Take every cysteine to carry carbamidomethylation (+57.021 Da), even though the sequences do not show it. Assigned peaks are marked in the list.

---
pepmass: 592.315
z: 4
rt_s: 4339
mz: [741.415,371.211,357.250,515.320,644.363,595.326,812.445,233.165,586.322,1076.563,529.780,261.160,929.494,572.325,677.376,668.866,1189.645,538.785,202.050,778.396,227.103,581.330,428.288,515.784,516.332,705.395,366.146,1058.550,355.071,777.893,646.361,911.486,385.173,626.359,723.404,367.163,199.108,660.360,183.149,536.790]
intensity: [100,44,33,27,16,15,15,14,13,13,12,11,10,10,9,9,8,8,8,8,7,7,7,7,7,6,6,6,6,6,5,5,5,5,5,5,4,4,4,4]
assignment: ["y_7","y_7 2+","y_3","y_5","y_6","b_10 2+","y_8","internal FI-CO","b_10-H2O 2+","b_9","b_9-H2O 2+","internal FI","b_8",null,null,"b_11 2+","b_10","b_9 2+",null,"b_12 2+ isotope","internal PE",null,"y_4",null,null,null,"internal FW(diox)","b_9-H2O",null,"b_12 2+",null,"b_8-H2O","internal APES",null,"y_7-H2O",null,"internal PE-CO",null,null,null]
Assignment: ESKKEDLVFIFW(diox)APESAPLK
Confidence: highly likely
Other contenders: none found
Theoretical neutral mass: 2365.2206 Da
Share of listed intensity explained: 82%
Bond coverage: 10 of 19
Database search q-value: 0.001
Residues the ladder does not order: E1-V8, P18-K20

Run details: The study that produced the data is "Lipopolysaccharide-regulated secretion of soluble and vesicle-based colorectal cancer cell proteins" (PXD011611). The sample analysed here came from Homo sapiens. Six colorectal cancer cell lines were exposed to lipopolysaccharide or left untreated to mimic perioperative bacterial product exposure. Their secretomes were split into soluble and extracellular vesicle fractions and profiled by label-free proteomics. Sample details: health: colorectal cancer. The enzyme used for digestion was trypsin. Data were collected with HCD fragmentation on Q Exactive.